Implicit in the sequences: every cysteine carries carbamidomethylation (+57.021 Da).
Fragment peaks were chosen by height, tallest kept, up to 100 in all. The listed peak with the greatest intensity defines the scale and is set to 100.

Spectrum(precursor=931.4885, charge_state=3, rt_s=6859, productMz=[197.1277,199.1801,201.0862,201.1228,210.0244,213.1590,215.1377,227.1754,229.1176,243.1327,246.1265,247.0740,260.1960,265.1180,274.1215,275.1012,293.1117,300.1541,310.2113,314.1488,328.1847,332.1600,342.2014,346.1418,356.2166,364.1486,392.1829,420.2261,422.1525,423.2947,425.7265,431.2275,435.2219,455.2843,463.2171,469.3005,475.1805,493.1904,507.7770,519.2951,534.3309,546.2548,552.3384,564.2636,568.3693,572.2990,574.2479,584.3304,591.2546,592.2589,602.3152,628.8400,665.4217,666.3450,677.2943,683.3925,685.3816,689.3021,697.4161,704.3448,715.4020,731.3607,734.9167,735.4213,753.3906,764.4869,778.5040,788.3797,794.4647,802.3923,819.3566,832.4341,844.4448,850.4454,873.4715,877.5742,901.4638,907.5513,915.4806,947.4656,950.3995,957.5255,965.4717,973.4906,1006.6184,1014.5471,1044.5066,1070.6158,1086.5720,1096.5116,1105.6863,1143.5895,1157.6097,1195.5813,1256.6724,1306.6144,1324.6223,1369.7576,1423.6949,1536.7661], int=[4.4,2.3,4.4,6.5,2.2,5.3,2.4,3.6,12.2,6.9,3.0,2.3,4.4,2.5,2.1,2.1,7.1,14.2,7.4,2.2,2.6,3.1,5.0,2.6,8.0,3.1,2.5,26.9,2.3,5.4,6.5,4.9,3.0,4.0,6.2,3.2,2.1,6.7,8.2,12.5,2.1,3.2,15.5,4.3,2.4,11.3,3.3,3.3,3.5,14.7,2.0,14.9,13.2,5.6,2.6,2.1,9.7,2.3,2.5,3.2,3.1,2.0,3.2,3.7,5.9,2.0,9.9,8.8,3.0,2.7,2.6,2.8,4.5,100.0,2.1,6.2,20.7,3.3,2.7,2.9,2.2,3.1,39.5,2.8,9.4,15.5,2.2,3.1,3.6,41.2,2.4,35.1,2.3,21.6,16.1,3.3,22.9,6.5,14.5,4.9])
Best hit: VAEYEPVLIEILVEVMDPSFVCLK (confidence 0.98)
Theoretical neutral mass: 2791.4428 Da; Share of listed intensity explained: 80%; Bonds covered: 18 of 23; Protein match: Prosaposin (PSAP, P07602); Protein positions: 455-478; Organism: Homo sapiens; Measured neutral mass: 2791.444 Da; Stretches of unproven order: V1-E3, P6-V7, S19-F20, L23-K24
Annotated peaks: 260.20 -> y2, 420.23 -> y3, 519.30 -> y4, 753.39 -> y6, 850.45 -> y7, 425.73 -> y7^2, 965.47 -> y8, 1096.51 -> y9, 1195.58 -> y10, 1324.62 -> y11, 1423.69 -> y12, 1536.77 -> y13, 300.15 -> b3, 463.22 -> b4, 592.26 -> b5, 788.38 -> b7, 901.46 -> b8, 1014.55 -> b9, 1143.59 -> b10, 1256.67 -> b11, 1369.76 -> b12, 832.43 -> y7-18, 947.47 -> y8-18, 1306.61 -> y11-18, 574.25 -> b5-18, 435.22 -> a4, 564.26 -> a5, 873.47 -> a8, 197.13 -> int PV, 199.18 -> int LI-28, 201.09 -> int AE, 201.12 -> int VE-28, 213.16 -> int VL, 215.14 -> int IE-28, 227.18 -> int LI, 229.12 -> int VE, 243.13 -> int IE, 246.13 -> int CL-28, 247.07 -> int MD, 265.12 -> int EY-28, 274.12 -> int CL, 275.10 -> int EY-18, 293.11 -> int EY, 310.21 -> int PVL, 314.15 -> int PSF-18, 328.18 -> int VEV, 332.16 -> int PSF, 342.20 -> int LVE, 346.14 -> int VMD, 356.22 -> int LIE, 364.15 -> int AEY, 422.15 -> int EYE, 423.29 -> int PVLI, 431.23 -> int PSFV, 455.28 -> int VLIE, 469.30 -> int LIEI, 475.18 -> int EVMD, 493.19 -> int AEYE, 552.34 -> int PVLIE, 591.25 -> int PSFVC, 665.42 -> int PVLIEI, 704.34 -> int PSFVCL

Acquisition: Sampled organism(s): Homo sapiens. Experimental condition: material: lung tissue; clinical group: adjacent non-malignant lung tissue; method: nanoLC-MS/MS, Q Exactive Plus, data-dependent, label-free. The spectra were recorded with HCD fragmentation.